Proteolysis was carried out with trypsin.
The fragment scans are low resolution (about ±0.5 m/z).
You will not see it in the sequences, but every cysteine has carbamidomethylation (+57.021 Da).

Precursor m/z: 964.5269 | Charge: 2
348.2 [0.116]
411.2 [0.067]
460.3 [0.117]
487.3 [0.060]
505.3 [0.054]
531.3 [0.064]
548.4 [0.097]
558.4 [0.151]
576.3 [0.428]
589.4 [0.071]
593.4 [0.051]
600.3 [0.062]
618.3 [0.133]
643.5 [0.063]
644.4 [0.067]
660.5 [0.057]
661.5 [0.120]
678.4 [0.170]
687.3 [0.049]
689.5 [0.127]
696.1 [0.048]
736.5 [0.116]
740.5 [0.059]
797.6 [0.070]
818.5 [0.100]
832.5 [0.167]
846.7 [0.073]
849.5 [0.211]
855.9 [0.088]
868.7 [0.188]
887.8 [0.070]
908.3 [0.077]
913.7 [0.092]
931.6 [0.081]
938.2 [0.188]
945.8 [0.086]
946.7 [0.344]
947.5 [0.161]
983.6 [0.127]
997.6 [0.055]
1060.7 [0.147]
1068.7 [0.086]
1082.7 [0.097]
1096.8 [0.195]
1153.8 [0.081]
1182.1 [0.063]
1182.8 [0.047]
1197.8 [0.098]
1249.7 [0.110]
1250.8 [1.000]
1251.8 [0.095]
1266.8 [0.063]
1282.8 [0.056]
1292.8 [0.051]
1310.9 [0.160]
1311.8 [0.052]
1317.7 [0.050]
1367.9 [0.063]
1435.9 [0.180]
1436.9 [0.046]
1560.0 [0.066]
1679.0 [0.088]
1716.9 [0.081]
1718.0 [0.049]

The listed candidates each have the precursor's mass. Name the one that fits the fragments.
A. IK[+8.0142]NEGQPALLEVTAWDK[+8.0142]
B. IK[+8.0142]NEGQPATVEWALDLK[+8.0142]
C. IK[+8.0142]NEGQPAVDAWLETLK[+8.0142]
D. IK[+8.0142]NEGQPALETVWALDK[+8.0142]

It's C: IK[+8.0142]NEGQPAVDAWLETLK[+8.0142]. For the b and y ions, the match counts are 11 for A, 11 for B, 17 for C and 11 for D.

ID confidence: 99%
Fragment annotation: 797.6 y6; 868.7 y7; 983.6 y8; 1082.7 y9; 1153.8 y10; 1250.8 y11; 1435.9 y13; 1679.0 y15; 908.3 y16 2+; 678.4 b6; 846.7 b8; 1060.7 b10; 1317.7 b12; 1560.0 b14; 593.4 y5-H2O; 660.5 b6-H2O; 661.5 b6-NH3; 1251.8 y11 iso1; 1436.9 y13 iso1